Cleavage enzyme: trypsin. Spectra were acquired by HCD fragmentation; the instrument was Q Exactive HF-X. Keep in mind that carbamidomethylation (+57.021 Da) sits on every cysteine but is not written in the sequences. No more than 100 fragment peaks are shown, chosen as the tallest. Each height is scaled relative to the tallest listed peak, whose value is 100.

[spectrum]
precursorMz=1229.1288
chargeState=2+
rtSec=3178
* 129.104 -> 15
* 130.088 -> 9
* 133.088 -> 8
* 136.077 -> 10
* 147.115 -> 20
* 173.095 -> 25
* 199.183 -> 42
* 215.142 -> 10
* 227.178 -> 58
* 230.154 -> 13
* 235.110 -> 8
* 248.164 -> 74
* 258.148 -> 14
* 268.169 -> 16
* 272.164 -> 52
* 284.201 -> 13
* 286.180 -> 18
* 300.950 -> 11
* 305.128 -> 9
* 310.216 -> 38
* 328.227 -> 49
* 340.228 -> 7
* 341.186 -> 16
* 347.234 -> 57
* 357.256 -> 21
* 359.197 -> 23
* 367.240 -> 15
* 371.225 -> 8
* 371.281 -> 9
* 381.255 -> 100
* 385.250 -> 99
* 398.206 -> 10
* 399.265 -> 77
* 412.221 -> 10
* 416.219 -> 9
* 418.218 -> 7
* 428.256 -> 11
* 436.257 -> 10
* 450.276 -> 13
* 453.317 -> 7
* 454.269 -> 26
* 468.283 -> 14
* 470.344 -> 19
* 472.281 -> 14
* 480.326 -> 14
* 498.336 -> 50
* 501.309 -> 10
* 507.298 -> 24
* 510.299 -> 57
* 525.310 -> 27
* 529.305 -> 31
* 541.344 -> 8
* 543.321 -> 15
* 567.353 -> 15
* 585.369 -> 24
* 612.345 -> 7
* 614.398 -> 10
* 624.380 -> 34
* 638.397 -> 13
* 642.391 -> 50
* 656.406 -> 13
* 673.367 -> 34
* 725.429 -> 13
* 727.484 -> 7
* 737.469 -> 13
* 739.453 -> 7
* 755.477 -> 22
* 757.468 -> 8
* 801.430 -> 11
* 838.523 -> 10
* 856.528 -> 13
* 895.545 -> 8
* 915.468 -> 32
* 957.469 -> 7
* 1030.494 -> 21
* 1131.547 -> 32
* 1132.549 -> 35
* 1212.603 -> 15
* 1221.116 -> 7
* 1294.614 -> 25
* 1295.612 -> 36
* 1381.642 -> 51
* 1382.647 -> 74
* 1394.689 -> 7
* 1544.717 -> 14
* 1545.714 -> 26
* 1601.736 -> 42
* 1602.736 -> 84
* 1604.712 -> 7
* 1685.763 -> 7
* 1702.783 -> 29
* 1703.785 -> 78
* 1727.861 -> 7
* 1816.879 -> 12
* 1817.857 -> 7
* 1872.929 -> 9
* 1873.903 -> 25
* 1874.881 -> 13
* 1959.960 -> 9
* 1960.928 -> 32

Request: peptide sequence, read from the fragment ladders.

A neutral mass of 2456.243 Da follows from the precursor at m/z 1229.1288 with charge 2+.

y ladder, starting at 19.018 for water plus a proton, read from the C-terminus:
y1 147.115: +128.097 = K
y2 248.164: +101.049 = T
y3 347.234: +99.070 = V
y4 510.299: +163.065 = Y
y5 673.367: +163.068 = Y
y6 801.430: +128.063 = Q
y7 915.468: +114.038 = N
y8 1030.494: +115.026 = D
y9 1131.547: +101.053 = T
y10 1294.614: +163.067 = Y
y11 1381.642: +87.028 = S
y12 1544.717: +163.075 = Y
y13 1601.736: +57.019 = G
y14 1702.783: +101.047 = T
Gap between the last y ion and the whole peptide (MH+): 754.47 = residues left unassigned

The b-ion series, read from the N-terminus, with a start of 1.007 (one proton):
b2 227.178: +226.171 = perhaps L/I + L/I
b3 328.227: +101.049 = T
b4 399.265: +71.038 = A
b5 498.336: +99.071 = V
b6 585.369: +87.033 = S
b7 642.391: +57.022 = G
b8 755.477: +113.086 = L/I
b9 856.528: +101.051 = T

What the steps support is {226.171}TAVSGLTGYSYTDNQYYVTK; they leave the rest open. Each L may be isoleucine.

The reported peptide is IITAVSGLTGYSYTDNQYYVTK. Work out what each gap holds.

The gap of 226.171 is II, calculated 226.168.
Whole peptide: calculated 2456.211 Da, measured 2456.243.

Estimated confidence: very high, 99%
Fragment ions: y1-H2O 129.104, y1-NH3 130.088, immonium Y 136.077, y1 147.115, int(TA) 173.095, a2 199.183, int(IT) 215.142, b2 227.178, y2-H2O 230.154, y2 248.164, int(AVS) 258.148, int(ITA-H2O) 268.169, int(TAV) 272.164, int(ITA) 286.180, b3-H2O 310.216, b3 328.227, y3 347.234, int(TAVS) 359.197, b4-H2O 381.255, int(ITAV) 385.250, b4 399.265, b5-H2O 480.326, b5 498.336, y4 510.299, b6-H2O 567.353, b6 585.369, a7 614.398, b7-H2O 624.380, b7 642.391, y5 673.367, a8 727.484, b8-H2O 737.469, b8 755.477, y6 801.430, b9-H2O 838.523, b9 856.528, b10-H2O 895.545, y7 915.468, y8 1030.494, y9 1131.547, y9 M+1 1132.549, y10 1294.614, y10 M+1 1295.612, y11 1381.642, y11 M+1 1382.647, y12 1544.717, y12 M+1 1545.714, y13 1601.736, y14-NH3 1685.763, y14 1702.783